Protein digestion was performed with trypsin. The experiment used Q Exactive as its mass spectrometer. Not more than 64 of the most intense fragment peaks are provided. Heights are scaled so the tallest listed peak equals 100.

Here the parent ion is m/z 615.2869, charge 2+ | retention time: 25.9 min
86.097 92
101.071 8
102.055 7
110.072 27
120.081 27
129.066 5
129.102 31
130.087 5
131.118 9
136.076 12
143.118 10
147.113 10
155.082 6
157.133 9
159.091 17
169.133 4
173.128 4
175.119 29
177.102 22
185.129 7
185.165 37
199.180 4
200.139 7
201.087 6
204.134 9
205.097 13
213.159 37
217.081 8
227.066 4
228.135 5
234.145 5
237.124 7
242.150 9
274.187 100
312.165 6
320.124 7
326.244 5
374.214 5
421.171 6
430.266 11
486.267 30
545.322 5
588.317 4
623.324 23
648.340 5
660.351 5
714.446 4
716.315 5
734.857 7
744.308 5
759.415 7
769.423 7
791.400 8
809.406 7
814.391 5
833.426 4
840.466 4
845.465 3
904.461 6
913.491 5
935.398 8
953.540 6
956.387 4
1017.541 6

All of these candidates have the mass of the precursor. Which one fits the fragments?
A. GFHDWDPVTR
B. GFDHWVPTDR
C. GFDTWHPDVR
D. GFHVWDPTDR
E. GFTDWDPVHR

Candidate C.

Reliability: almost certain
Fragment annotation: 274.187 [y2], 486.267 [y4], 175.119 [y1], 110.072 [immonium H], 120.081 [immonium F], 623.324 [y5], 177.102 [a2], 159.091 [immonium W], 205.097 [b2], 791.400 [y6-H2O], 217.081 [int. DT], 809.406 [y6], 320.124 [b3], 312.165 [y5²⁺], 421.171 [b4], 744.308 [b6], 716.315 [a6], 956.387 [b8]